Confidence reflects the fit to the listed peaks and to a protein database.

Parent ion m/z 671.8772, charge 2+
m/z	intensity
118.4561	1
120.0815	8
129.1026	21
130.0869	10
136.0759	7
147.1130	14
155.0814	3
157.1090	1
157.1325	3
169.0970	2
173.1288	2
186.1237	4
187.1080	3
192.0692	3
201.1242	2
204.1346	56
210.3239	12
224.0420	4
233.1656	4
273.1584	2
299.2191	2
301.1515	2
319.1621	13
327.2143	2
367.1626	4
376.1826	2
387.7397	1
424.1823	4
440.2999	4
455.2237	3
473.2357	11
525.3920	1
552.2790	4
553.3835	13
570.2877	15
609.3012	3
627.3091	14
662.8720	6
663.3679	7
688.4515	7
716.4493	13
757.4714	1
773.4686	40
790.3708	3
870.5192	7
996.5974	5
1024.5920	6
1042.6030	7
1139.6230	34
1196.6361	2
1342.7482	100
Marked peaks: 129.1026: y1-18 | 130.0869: y1-17 | 136.0759: imm Y | 147.1130: y1 | 155.0814: internal GP | 186.1237: y2-18 | 187.1080: y2-17 | 204.1346: y2 | 299.2191: a3 | 301.1515: y3-18 | 319.1621: y3 | 327.2143: b3 | 367.1626: internal PPGN[+0.9840] | 376.1826: y4 | 424.1823: internal PPGN[+0.9840]G | 440.2999: b4 | 473.2357: y5 | 553.3835: b5 | 570.2877: y6 | 627.3091: y7 | 662.8720: p-18^2 | 663.3679: p-17^2 | 688.4515: a6 | 716.4493: b6 | 773.4686: b7 | 790.3708: y8 | 870.5192: b8 | 996.5974: a10 | 1024.5920: b10 | 1139.6230: b11 | 1196.6361: b12 | 1342.7482: p
Sequence: RGILLYGPPGN[+0.9840]GK
Match probability: 99%
Alternatives: n/a
Modified residues: deamidation on N11; Explained intensity: 87%; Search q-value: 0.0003; From protein: Uncharacterized ATPase YjoB (yjoB, O34703); Location: 221-233; Taxon: Bacillus subtilis; Stretches of unproven order: R1-I3

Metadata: This one is from Bacillus subtilis subsp. subtilis str. 168. Conditions of this sample: strain: 168. The enzyme used for digestion was trypsin. Instrument = Q Exactive.